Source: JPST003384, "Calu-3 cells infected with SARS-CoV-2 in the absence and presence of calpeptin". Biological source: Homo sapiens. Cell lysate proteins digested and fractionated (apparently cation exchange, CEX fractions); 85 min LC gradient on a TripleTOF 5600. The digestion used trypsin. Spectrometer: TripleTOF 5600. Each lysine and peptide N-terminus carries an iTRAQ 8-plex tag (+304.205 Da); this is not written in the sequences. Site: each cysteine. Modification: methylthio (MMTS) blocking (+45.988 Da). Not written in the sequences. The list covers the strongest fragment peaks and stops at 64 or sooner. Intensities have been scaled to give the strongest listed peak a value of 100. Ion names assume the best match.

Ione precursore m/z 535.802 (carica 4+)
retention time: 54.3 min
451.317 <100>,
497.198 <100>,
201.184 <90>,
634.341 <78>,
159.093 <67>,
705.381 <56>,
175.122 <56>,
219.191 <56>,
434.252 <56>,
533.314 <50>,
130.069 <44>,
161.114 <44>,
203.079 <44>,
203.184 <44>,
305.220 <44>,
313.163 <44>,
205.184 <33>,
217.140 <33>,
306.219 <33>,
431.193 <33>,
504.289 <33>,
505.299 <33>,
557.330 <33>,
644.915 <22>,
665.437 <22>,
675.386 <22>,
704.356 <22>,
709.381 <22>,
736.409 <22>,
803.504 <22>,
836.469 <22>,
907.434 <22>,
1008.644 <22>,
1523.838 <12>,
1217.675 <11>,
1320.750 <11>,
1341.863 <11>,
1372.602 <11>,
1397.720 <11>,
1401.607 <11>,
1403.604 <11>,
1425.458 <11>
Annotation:
- y1 +K, 451.317
- y6^2, 504.289
- b1 +E, 434.252
- b2 +A, 505.299
- b3 +E, 634.341
- b4 +A, 705.381
- b6 +MA, 907.434
Sequence: EAEAMALLAEAERK
Certainty: high
Chemical formula: C78[13C]14H158N24[15N]2O29S | Explained intensity: 25% | Bond coverage: 7 of 13 | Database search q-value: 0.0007 | Protein match: Alpha-soluble NSF attachment protein (NAPA, P54920) | Position in protein: 7-20 | Species: Homo sapiens | Measured neutral mass: 2139.179 Da | Order not fixed by the main ion series: M5-A6, A9-R13